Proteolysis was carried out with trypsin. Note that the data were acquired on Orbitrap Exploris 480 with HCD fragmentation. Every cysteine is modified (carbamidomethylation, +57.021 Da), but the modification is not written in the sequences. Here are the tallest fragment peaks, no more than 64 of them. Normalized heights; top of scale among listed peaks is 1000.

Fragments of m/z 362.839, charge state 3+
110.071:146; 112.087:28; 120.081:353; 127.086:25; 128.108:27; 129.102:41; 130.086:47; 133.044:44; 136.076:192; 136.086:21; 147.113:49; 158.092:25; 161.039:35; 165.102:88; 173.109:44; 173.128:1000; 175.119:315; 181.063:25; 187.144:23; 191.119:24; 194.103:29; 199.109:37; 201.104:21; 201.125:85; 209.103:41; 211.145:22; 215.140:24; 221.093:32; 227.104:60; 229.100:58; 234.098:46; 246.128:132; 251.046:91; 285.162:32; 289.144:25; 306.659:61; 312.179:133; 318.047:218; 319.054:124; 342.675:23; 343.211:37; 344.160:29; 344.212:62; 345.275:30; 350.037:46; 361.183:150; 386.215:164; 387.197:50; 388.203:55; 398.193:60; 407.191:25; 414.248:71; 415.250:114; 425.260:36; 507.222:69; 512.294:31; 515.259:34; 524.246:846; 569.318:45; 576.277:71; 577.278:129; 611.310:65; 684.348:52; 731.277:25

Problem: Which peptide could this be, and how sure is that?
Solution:
- CIEDGSIHR - 99%

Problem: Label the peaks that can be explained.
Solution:
110.071	imm. H
112.087	imm. R-NH3
133.044	a1
158.092	y1-NH3
175.119	y1
246.128	a2
285.162	y5 2+
312.179	y2
342.675	y6 2+
398.193	y7-H2O 2+
407.191	y7 2+
425.260	y3
512.294	y4
569.318	y5
684.348	y6

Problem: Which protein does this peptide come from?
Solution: Succinate dehydrogenase [ubiquinone] flavoprotein subunit, mitochondrial (SDHA, P31040), residues 238 to 246.